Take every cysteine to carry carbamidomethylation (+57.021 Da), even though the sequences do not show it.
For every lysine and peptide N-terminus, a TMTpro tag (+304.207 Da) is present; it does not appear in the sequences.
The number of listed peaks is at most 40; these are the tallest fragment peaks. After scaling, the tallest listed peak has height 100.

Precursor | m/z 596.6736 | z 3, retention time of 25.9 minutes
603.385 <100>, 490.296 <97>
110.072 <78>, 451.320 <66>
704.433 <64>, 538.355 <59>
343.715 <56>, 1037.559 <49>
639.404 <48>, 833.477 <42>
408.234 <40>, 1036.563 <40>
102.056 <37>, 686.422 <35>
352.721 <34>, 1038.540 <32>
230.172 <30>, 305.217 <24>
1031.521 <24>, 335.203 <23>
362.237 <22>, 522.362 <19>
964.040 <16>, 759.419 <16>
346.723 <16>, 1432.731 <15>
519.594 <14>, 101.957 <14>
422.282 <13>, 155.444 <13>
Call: GQLTEASSATSK
Probability: 0.99
Modified residues: only the fixed ones
Monoisotopic mass: 1786.9922 Da
Precursor mass error: +3.8 ppm
Bonds covered: 8 of 11
Organism: Mus musculus
Measured neutral mass: 1786.999 Da
Annotation: 102.056: E immonium; 305.217: cleaved tag; 346.723: y4-H2O++; 362.237: b1; 451.320: y1; 490.296: b2; 538.355: y2; 603.385: b3; 639.404: y3; 686.422: b4-H2O; 704.433: b4; 833.477: b5

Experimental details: Derived from Mus musculus. Recorded for this sample: material: medial prefrontal cortex. Peptides were produced with trypsin as the protease. Measurements were performed with Orbitrap Fusion Lumos as the instrument.